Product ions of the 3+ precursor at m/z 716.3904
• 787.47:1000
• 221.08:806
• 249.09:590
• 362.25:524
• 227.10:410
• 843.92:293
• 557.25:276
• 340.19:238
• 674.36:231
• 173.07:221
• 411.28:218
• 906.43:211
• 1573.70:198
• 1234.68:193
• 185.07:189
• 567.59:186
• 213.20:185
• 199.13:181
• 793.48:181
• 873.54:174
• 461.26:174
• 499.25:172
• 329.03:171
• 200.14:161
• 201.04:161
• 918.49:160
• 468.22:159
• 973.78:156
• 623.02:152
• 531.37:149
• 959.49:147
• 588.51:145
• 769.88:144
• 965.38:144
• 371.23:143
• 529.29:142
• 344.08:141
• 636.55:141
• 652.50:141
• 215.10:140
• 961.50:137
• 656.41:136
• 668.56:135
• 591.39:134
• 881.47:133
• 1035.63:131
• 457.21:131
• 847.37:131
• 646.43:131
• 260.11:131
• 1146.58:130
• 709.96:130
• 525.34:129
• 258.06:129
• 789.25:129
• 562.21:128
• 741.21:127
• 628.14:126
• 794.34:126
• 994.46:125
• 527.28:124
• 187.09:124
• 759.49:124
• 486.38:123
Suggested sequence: TFLVIPELAQELHVWTDK(+8) (99%)
Precursor mass error: -2.8 ppm | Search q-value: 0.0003 | Observed mass: 2146.149 Da
Labelled peaks:
m/z 787.47: y13 2+
m/z 221.08: a2
m/z 249.09: b2
m/z 362.25: b3
m/z 843.92: y14 2+
m/z 557.25: y4
m/z 674.36: y11 2+
m/z 906.43: y7
m/z 1573.70: y13
m/z 1234.68: y10
m/z 793.48: y6
m/z 461.26: b4
m/z 371.23: y3
m/z 344.08: b3-H2O
m/z 656.41: y5
m/z 1035.63: y8

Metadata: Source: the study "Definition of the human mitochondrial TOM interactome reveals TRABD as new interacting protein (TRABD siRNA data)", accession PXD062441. Sample organism: Homo sapiens. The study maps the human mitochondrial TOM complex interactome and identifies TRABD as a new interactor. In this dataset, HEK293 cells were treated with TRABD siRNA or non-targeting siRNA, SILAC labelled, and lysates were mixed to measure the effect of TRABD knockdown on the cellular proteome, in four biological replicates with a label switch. Proteolysis: trypsin. Which instrument and fragmentation? Orbitrap Ascend and HCD. Fragments were measured at unit resolution, so match them within 0.5 m/z.